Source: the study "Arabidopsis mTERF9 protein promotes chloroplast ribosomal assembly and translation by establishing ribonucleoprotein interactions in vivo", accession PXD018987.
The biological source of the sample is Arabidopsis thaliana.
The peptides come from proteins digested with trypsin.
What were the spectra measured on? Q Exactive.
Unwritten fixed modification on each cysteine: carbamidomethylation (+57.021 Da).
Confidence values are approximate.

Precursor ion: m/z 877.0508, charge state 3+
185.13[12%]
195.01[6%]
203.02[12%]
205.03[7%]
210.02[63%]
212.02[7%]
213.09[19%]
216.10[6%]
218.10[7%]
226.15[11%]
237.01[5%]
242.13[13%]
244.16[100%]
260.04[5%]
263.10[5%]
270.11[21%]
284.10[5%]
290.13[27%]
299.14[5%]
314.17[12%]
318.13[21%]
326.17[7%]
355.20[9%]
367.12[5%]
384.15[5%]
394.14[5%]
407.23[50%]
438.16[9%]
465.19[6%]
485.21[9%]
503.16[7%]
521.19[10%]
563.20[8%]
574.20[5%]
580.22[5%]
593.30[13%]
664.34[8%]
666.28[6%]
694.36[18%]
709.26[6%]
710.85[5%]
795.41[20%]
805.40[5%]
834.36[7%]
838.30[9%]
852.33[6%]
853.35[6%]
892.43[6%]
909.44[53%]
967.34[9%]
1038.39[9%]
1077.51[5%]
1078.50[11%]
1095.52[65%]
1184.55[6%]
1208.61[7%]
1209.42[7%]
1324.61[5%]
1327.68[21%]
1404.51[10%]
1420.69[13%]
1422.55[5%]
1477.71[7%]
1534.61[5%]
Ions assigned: 244.16 -> y2; 407.23 -> y3; 593.30 -> y4; 694.36 -> y5; 795.41 -> y6; 909.44 -> y7; 1095.52 -> y8; 1208.61 -> y9; 1420.69 -> y11; 710.85 -> y11^2; 1477.71 -> y12; 318.13 -> b2; 465.19 -> b3; 580.22 -> b4; 709.26 -> b5; 838.30 -> b6; 967.34 -> b7; 1038.39 -> b8; 1534.61 -> b13; 226.15 -> y2-H2O; 1077.51 -> y8-H2O; 1078.50 -> y8-NH3; 1404.51 -> b12-NH3; 290.13 -> a2; 213.09 -> internal-PD; 216.10 -> internal-NT; 263.10 -> internal-FD; 270.11 -> internal-GPD; 326.17 -> internal-PDI; 384.15 -> internal-NGPD; 394.14 -> internal-MFD; 503.16 -> internal-DEEE; 521.19 -> internal-FDEE
Likeliest peptide: WMFDEEEANGPDIWNTTWYPK
Chance of being right: 0.99
Next best: n/a
Modified residues: none; Mass error: +1.5 ppm; Protein: Large ribosomal subunit protein uL13c (RPL13, Q9SYL9); Organism: Arabidopsis thaliana; Observed mass: 2628.131 Da